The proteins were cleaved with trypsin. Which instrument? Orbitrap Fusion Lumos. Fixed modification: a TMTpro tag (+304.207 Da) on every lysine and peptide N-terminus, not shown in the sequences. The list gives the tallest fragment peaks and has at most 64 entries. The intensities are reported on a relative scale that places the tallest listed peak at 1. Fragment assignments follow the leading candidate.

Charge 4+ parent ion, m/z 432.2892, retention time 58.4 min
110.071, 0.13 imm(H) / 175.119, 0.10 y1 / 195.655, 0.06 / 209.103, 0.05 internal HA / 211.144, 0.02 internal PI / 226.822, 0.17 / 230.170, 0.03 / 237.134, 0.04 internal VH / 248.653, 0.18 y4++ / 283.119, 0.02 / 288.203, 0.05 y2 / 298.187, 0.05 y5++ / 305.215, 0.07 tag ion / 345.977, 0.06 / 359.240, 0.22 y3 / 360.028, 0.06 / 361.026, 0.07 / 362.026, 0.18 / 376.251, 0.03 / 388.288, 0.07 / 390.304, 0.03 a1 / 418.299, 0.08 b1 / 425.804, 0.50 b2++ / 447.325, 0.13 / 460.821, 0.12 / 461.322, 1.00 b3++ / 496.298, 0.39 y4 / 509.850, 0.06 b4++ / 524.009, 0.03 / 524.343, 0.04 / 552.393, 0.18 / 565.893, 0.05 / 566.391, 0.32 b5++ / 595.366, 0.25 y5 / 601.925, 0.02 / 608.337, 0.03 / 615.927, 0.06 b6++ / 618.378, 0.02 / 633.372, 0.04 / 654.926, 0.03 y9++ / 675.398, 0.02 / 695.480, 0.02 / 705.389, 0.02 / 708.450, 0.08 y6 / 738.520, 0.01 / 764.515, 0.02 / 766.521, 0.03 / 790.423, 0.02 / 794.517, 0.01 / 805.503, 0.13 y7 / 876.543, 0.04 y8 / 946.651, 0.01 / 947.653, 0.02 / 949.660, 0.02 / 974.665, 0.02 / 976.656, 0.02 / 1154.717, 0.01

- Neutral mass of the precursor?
  It is 1725.128 Da, since (m/z − 1.00728) × 4 gives that value.

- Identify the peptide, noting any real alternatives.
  {"IKAPIVHALR": "confident, 99%"}

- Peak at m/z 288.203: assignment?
  The identity of the m/z 288.203 peak is y2: the last 2 residues (LR), charge 1+.

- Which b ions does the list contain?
  b1, b2, b3, b4, b5 and b6.

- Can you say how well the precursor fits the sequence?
  Calculated m/z 432.2891 implies an error of +0.1 ppm.